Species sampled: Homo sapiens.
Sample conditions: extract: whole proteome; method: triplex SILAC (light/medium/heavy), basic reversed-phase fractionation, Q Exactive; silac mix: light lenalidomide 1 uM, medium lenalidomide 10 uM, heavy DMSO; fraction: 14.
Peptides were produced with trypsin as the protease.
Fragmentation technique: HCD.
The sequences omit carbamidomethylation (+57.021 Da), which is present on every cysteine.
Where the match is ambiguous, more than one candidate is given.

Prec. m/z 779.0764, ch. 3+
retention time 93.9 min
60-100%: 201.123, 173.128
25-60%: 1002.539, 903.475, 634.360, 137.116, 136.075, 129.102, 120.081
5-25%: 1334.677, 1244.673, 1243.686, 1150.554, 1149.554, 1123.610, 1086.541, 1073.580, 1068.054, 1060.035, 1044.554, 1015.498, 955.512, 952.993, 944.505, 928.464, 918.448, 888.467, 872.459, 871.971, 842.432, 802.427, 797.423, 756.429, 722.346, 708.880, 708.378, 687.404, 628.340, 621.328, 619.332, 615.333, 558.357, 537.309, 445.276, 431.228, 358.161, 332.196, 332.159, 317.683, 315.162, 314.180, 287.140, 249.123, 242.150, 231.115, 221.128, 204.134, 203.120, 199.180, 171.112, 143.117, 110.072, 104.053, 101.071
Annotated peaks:
204.134,y2
332.196,y3
445.276,y4
558.357,y5
687.404,y6
802.427,y7
903.475,y8
1002.539,y9
1073.580,y10
1243.686,y12
888.467,y16(2+)
952.993,y17(2+)
1068.054,y19(2+)
201.123,b2
332.159,b3
431.228,b4
1149.554,b10
129.102,y1-H2O
314.180,y3-H2O
315.162,y3-NH3
1086.541,b20-NH3(2+)
173.128,a2
143.117,internal GL-CO
171.112,internal GL
203.120,internal VM-CO
231.115,internal VM
242.150,internal LQ
358.161,internal VEE
101.071,Q immonium
104.053,M immonium
120.081,F immonium
1150.554,b10 iso1
Proposed sequence: TVMVEEFKQGLAVTDEILQGK (confidence 0.99)
Mods: none; Formula: C103H171N25O34S; Calculated monoisotopic mass: 2334.2141 Da; Precursor mass error: -2.9 ppm; Share of listed intensity explained: 65%; Taxon: Homo sapiens; Precursor neutral mass: 2334.207 Da; Residues whose order the peaks leave open: T1-V2, E6-Q9, G20-K21